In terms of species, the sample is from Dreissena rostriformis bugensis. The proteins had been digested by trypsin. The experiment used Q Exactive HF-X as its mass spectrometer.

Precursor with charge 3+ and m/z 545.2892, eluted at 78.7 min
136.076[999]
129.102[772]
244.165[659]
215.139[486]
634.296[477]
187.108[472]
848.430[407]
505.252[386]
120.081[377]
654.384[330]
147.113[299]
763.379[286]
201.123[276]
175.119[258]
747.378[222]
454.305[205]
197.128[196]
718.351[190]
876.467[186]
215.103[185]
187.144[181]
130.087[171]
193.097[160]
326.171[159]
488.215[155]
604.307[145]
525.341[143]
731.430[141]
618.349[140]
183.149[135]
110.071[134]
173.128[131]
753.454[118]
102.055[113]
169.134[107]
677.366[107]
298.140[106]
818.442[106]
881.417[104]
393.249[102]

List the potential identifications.
- KFDNVNYVEAPLPK [confident, 99%]

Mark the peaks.
y1 147.11
y2 244.17
y4 454.31
y5 525.34
y6 654.38
y7 753.45
b5 604.31
b6 718.35
b7 881.42
y1-H2O 129.10
y1-NH3 130.09
b4-NH3 488.22
internal-EAP 298.14
Imm-E 102.06
Imm-F 120.08
Imm-Y 136.08

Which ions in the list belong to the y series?
y1, y2, y4, y5, y6 and y7.